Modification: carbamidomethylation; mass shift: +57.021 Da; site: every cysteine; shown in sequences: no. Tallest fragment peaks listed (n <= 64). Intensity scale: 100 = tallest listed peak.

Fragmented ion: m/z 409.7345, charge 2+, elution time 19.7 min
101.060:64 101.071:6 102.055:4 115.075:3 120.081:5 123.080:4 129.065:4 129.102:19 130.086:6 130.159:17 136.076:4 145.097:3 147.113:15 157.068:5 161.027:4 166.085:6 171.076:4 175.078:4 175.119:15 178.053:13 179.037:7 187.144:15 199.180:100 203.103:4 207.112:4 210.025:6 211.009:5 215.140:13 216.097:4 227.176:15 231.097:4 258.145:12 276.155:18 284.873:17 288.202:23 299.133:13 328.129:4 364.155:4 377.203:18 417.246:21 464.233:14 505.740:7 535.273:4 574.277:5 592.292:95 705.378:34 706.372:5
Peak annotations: 147.11 [y(1)+], 276.16 [y(2)+], 377.20 [y(3)+], 464.23 [y(4)+], 535.27 [y(5)+], 592.29 [y(6)+], 705.38 [y(7)+], 227.18 [b(2)+], 129.10 [y(1)-H2O+], 130.09 [y(1)-NH3+], 258.15 [y(2)-H2O+], 574.28 [y(6)-H2O+], 199.18 [a(2)+], 101.07 [internal GA-CO], 129.07 [internal GA], 203.10 [internal TE-CO], 216.10 [internal GAS], 231.10 [internal TE], 102.06 [immonium E]
Hits:
- LLGASTEK [99%]
Mods: none; Elemental formula: C35H63N9O13; Share of listed intensity explained: 56%; Observed mass: 817.454 Da; Order not shown by the fragments: none

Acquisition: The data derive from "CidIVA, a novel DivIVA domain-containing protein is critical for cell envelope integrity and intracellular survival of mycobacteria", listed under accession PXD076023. Sample conditions: organism: Mycobacterium smegmatis; material: cell lysate immunoprecipitate; treatment: anti-FLAG pull-down; time: 12 h growth. Digestion: trypsin. How were the spectra acquired? On orbitrap, using HCD.